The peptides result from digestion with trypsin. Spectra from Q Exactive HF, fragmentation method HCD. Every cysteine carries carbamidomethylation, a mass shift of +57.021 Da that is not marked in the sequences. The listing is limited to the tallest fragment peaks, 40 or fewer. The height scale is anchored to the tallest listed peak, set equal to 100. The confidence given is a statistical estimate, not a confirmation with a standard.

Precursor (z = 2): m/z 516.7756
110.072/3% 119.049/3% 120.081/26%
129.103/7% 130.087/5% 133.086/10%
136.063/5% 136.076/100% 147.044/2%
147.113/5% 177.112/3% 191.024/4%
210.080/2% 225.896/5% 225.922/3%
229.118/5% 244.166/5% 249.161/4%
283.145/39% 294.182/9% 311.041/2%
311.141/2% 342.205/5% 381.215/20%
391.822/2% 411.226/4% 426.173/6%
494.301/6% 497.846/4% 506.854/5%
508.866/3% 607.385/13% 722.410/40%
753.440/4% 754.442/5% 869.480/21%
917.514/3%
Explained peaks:
147.113 → y1 +K
294.182 → y2 +F
381.215 → y3 +S
494.301 → y4 +L
607.385 → y5 +L
722.410 → y6 +D
869.480 → y7 +F
311.141 → b2 +YF
426.173 → b3 +D
129.103 → y1-H2O
130.087 → y1-NH3
283.145 → a2
229.118 → internal DL
342.205 → internal DLL
120.081 → F immonium
136.076 → Y immonium
Leading candidate: YFDLLSFK (0.99)
Chemical formula: C52H73N9O13
Calculated monoisotopic mass: 1031.5328 Da
Intensity explained: 79%
Bond coverage: 7 of 7
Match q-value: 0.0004
Observed mass: 1031.537 Da
Residues whose order the peaks leave open: none